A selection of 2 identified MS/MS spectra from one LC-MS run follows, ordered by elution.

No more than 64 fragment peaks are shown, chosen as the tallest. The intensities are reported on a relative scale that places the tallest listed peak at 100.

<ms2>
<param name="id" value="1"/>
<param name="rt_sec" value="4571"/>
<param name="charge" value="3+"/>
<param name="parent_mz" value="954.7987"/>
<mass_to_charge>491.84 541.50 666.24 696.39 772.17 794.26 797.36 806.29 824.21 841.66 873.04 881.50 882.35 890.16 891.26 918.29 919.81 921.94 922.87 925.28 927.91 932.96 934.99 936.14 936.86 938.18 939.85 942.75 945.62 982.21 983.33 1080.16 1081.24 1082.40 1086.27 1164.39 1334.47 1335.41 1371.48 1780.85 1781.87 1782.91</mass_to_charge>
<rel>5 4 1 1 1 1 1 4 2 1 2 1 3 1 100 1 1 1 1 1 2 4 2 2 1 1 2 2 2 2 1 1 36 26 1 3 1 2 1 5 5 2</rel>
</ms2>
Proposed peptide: [TMT6plex]-TTTYTQGVPPSQGDLEYQMSTTAR with an M+1 precursor (85%)
Source protein: Junction plakoglobin (JUP, P14923); Residues: 58-81
Peak assignments: b7++ = 491.84 | y16++ = 891.26 | b7 = 982.21 | b7 M+1 = 983.33 | b8 = 1081.24 | b8 M+1 = 1082.40 | b19++ = 1164.39 | y16 = 1780.85 | y16 M+1 = 1781.87

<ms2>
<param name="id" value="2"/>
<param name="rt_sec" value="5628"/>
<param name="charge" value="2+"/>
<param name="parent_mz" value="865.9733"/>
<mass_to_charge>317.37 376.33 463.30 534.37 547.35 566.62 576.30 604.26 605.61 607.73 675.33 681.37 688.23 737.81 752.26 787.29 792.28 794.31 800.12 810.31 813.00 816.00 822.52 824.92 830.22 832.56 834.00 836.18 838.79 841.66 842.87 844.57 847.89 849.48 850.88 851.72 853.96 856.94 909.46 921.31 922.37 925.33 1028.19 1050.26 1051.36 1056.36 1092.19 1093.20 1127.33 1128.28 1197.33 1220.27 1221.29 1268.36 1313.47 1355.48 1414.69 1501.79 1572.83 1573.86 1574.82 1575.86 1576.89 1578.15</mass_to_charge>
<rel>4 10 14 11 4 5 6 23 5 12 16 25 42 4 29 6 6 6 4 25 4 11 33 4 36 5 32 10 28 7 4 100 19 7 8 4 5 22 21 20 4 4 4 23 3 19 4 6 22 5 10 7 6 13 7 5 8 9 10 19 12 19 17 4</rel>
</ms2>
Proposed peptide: [TMT6plex]-STGEAFVQ[Deamidated]FASK[TMT6plex] (99%)
Precursor error: +1.6 ppm; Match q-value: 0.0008; Source protein: Heterogeneous nuclear ribonucleoprotein H3 (HNRNPH3, P31942); Residues: 56-67
Peak assignments: y1 = 376.33 | y2 = 463.30 | y3 = 534.37 | a4 = 576.30 | b4 = 604.26 | b5 = 675.33 | y4 = 681.37 | y5-H2O = 792.28 | a6 = 794.31 | y5 = 810.31 | b6 = 822.52 | precursor-H2O++ = 856.94 | y6 = 909.46 | b7 = 921.31 | b7 M+1 = 922.37 | b8 = 1050.26 | b8 M+1 = 1051.36 | y7 = 1056.36 | y8 = 1127.33 | y8 M+1 = 1128.28 | b9 = 1197.33 | b10 = 1268.36 | y10 = 1313.47 | b11 = 1355.48 | y11 = 1414.69

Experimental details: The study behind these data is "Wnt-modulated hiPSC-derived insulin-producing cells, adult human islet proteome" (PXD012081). organism=Homo sapiens. Protein cleavage by trypsin. Fragmentation: CID; instrument: Orbitrap Fusion. Fragment masses are of low resolution, good to about 0.5 m/z.